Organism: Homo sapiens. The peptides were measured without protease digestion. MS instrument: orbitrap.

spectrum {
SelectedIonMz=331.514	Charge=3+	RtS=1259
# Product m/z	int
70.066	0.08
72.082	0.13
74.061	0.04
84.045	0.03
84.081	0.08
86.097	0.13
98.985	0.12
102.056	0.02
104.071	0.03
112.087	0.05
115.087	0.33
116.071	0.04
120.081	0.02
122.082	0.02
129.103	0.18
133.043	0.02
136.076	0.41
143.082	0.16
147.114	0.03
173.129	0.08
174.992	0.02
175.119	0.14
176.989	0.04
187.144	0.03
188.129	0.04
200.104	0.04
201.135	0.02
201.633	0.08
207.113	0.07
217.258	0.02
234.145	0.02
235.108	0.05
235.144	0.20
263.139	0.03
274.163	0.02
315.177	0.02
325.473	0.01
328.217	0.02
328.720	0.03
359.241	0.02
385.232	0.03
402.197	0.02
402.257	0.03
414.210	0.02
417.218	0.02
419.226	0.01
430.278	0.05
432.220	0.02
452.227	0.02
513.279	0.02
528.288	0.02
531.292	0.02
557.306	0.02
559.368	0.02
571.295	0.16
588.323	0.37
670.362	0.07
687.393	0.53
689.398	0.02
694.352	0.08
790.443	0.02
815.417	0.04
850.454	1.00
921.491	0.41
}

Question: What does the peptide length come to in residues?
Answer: It has 9 residues.

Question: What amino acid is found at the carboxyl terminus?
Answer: It is arginine (R).

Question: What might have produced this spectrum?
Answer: AAYVGEARR (0.99)

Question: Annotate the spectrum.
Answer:
mz,ion
72.082,V immonium
84.045,E-H2O immonium
102.056,E immonium
112.087,R-NH3 immonium
115.087,a2
136.076,Y immonium
143.082,b2
175.119,y1
201.633,y3^2+
207.113,internal AY-CO
235.108,internal AY
235.144,internal YV-CO
263.139,internal YV
385.232,y3-NH3
402.257,y3
414.210,internal GEAR
417.218,y7-NH3^2+
571.295,y5-NH3
588.323,y5
670.362,y6-NH3
687.393,y6
850.454,y7
921.491,y8